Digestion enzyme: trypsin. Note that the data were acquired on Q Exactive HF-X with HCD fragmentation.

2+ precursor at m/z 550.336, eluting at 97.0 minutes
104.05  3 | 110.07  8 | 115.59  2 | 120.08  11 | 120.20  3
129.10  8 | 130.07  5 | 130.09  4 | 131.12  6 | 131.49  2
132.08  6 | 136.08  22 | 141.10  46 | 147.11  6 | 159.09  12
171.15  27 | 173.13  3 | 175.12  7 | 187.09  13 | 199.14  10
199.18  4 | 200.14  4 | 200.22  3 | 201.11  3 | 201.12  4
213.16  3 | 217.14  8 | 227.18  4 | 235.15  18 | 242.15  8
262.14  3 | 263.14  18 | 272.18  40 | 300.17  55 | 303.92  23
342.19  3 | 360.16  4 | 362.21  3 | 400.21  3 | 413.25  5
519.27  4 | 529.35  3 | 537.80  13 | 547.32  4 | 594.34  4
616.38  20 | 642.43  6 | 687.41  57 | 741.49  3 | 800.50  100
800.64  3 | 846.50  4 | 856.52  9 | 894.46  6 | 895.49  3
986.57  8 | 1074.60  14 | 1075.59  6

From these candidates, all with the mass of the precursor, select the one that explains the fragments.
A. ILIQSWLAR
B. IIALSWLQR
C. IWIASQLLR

Candidate C.

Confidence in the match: 0.99
Fragment ions: immonium W 159.09, y1 175.12, internal-LL-CO 199.18, internal-LL 227.18, internal-QL 242.15, a2 272.18, b2 300.17, b3 413.25, y4 529.35, y5 616.38, y6 687.41, y7 800.50, y8 986.57